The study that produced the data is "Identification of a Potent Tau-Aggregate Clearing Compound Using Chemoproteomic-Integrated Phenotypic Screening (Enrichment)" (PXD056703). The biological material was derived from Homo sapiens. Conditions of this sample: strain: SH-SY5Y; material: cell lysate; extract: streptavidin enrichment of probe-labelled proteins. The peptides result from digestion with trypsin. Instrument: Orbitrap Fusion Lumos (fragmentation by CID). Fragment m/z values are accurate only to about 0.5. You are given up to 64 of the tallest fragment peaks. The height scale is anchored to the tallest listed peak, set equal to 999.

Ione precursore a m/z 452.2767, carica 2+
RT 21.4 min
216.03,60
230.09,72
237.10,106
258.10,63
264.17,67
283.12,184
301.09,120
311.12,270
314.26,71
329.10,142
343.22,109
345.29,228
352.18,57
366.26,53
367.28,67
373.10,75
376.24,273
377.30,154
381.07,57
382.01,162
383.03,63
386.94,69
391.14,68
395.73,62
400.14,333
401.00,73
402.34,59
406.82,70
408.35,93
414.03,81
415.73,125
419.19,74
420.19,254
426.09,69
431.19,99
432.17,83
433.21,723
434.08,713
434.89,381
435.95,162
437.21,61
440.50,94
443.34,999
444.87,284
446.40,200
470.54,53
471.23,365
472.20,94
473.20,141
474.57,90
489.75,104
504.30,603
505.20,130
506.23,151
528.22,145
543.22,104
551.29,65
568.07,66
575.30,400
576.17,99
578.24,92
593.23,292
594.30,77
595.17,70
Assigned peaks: [(376.24, "y1 +K(+229.16)"), (433.21, "y2 +G"), (504.30, "y3 +A"), (575.30, "y4 +A"), (216.03, "b3 +ASG"), (329.10, "b4 +L"), (400.14, "b5 +A"), (471.23, "b6 +A"), (528.22, "b7 +G"), (311.12, "b4-18"), (443.34, "prec-18^2"), (401.00, "b5+i"), (472.20, "b6+i"), (505.20, "y3+i"), (576.17, "y4+i")]
Peptide: ASGLAAGK(+229.16) - 99%
Modifications: a TMT 6/10/11-plex tag on K8
Molecular formula: C36[13C]4H71N10[15N]O12
Monoisotopic mass: 902.5388 Da
Precursor error: +0.0 ppm
Matched intensity: 44%
Protein match: Trifunctional purine biosynthetic protein adenosine-3 (GART, P22102)
Residues: 149-156
Organism: Homo sapiens
Precursor neutral mass: 902.539 Da
Stretches of unproven order: A1-G3